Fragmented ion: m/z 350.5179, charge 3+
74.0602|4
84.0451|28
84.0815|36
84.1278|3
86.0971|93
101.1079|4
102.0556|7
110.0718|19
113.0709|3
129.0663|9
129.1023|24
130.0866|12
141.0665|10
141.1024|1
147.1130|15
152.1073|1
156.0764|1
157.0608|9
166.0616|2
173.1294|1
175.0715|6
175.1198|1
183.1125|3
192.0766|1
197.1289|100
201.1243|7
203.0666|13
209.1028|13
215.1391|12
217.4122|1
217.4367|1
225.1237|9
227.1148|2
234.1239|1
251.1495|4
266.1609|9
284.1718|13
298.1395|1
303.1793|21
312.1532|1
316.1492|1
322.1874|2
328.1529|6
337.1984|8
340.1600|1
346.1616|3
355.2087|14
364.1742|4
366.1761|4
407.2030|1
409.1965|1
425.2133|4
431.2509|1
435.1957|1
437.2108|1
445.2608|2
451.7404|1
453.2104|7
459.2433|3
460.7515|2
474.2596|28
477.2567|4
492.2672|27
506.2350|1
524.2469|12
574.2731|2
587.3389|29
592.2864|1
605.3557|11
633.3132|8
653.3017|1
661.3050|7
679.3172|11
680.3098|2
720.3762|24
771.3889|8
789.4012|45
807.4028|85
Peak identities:
m/z 74.0602: y1++
m/z 84.0451: imm(E-H2O)
m/z 84.0815: imm(K-NH3)
m/z 86.0971: imm(L/I)
m/z 101.1079: imm(K)
m/z 102.0556: a1
m/z 110.0718: imm(H)
m/z 129.1023: y1-H2O
m/z 130.0866: y1-NH3
m/z 147.1130: y1
m/z 173.1294: internal LS-CO
m/z 175.0715: internal SD-CO
m/z 183.1125: internal LS-H2O
m/z 201.1243: internal LS
m/z 203.0666: internal SD
m/z 209.1028: internal HA
m/z 215.1391: a2
m/z 225.1237: b2-H2O
m/z 251.1495: internal LH
m/z 266.1609: y2-H2O
m/z 284.1718: y2
m/z 298.1395: internal LSD-H2O
m/z 303.1793: y5++
m/z 312.1532: b3-H2O
m/z 316.1492: internal LSD
m/z 322.1874: internal LHA
m/z 337.1984: y3-H2O
m/z 346.1616: internal HAH
m/z 355.2087: y3
m/z 366.1761: internal DLH
m/z 437.2108: internal DLHA
m/z 453.2104: internal SDLH
m/z 459.2433: internal LHAH
m/z 460.7515: y8++
m/z 474.2596: y4-H2O
m/z 492.2672: y4
m/z 605.3557: y5
m/z 720.3762: y6
m/z 789.4012: y7-H2O
m/z 807.4028: y7
Potential peptides:
1) ELSDLHAHK	0.99
Theoretical neutral mass: 1048.5302 Da
Explained intensity: 71%

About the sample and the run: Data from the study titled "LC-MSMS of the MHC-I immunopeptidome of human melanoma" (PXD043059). Derived from Homo sapiens. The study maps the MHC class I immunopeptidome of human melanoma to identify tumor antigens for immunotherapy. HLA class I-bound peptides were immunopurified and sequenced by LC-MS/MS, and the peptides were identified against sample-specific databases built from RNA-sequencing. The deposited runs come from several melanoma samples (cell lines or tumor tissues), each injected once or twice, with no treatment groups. Conditions of this sample: extract: MHC class I immunoprecipitated peptides. Peptides analyzed as is, no protease digest. Instrument = orbitrap.